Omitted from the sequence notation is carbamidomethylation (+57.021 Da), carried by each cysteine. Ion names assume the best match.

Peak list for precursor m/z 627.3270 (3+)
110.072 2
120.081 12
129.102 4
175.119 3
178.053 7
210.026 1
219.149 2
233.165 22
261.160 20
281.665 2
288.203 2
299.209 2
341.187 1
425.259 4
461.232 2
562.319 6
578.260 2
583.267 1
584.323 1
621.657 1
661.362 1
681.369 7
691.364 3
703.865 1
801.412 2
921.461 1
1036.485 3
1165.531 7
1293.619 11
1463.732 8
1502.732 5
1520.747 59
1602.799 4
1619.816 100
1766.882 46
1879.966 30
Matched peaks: y1 +R 175.119, y2 +L 288.203, y3 +H 425.259, y4 +H 562.319, y4²⁺ 281.665, y5 +E 691.364, y7 +TE 921.461, y7²⁺ 461.232, y8 +D 1036.485, y9 +E 1165.531, y9²⁺ 583.267, y10 +K 1293.619, y12 +GI 1463.732, y13 +G 1520.747, y14 +V 1619.816, y15 +F 1766.882, b2 +IF 261.160, y13-H2O 1502.732, y14-NH3 1602.799, y14-H2O²⁺ 801.412, a2 233.165, parent-NH3³⁺ 621.657, parent 1879.966, GIK internal 299.209, imm(H) 110.072, imm(F) 120.081
Best match: IFVGGIKEDTEEHHLR (prob. 60%); or LFVGGIKEDTEEHHLR (prob. 35%)
The sequence fits with Ile and with Leu.
Precursor neutral mass: 1878.959 Da

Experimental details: Sampled organism(s): Homo sapiens. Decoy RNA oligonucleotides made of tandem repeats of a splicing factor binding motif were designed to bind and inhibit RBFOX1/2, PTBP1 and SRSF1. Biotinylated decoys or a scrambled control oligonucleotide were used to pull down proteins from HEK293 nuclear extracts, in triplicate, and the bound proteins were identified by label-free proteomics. Experimental condition: strain: HEK293; material: nuclear extract; extract: biotinylated RNA oligonucleotide pull-down. Enzyme used for proteolysis: trypsin. Tandem mass spectra were obtained on Q Exactive. Fragment m/z values are singly charged equivalents where a charge could be assigned, and as recorded otherwise.